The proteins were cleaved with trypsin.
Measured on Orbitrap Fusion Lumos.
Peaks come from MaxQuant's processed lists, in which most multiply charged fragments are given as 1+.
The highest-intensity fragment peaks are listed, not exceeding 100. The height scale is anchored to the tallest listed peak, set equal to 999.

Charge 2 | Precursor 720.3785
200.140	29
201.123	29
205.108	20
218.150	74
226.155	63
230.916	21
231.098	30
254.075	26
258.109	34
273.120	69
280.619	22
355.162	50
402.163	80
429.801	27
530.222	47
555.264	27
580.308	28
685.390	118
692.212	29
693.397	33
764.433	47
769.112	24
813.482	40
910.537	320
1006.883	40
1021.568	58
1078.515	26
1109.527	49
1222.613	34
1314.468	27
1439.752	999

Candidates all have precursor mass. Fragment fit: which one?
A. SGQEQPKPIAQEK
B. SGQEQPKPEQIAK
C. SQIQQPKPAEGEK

SGQEQPKPEQIAK, listed as B. Count of matched b and y ions: 6 for A, 10 for B and 0 for C.

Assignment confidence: 99%
Peak annotations:
y2-H2O: 200.140
y2-NH3: 201.123
y2: 218.150
b3: 273.120
int EQP: 355.162
b4: 402.163
b5: 530.222
b10++: 555.264
int PKPEQ: 580.308
y6: 685.390
int PKPEQI: 693.397
y7: 813.482
y8: 910.537
y9-NH3: 1021.568
b10: 1109.527
b11: 1222.613
prec: 1439.752